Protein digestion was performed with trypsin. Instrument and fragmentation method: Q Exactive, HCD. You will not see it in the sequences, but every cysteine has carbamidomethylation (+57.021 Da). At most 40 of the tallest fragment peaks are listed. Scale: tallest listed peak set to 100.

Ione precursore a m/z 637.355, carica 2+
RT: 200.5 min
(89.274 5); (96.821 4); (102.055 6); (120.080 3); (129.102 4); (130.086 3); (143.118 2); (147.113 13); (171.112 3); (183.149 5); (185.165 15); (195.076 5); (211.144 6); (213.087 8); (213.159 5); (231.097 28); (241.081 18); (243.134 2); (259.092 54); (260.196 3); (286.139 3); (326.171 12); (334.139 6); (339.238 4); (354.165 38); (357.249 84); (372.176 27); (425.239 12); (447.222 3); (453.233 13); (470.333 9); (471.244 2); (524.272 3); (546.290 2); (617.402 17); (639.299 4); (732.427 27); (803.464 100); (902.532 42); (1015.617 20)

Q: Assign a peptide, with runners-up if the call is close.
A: EELVADFLPLK [near certain]

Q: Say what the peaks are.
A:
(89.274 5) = unassigned; (96.821 4) = unassigned; (102.055 6) = a1; (120.080 3) = imm. F; (129.102 4) = y1-H2O; (130.086 3) = y1-NH3; (143.118 2) = int. VA-CO; (147.113 13) = y1; (171.112 3) = int. VA; (183.149 5) = int. LP-CO; (185.165 15) = int. LV-CO; (195.076 5) = unassigned; (211.144 6) = int. LP; (213.087 8) = unassigned; (213.159 5) = int. LV; (231.097 28) = a2; (241.081 18) = b2-H2O; (243.134 2) = int. EL; (259.092 54) = b2; (260.196 3) = y2; (286.139 3) = int. VAD; (326.171 12) = unassigned; (334.139 6) = int. ADF; (339.238 4) = y3-H2O; (354.165 38) = b3-H2O; (357.249 84) = y3; (372.176 27) = b3; (425.239 12) = unassigned; (447.222 3) = int. ADFL; (453.233 13) = b4-H2O; (470.333 9) = y4; (471.244 2) = b4; (524.272 3) = b5-H2O; (546.290 2) = unassigned; (617.402 17) = y5; (639.299 4) = b6-H2O; (732.427 27) = y6; (803.464 100) = y7; (902.532 42) = y8; (1015.617 20) = y9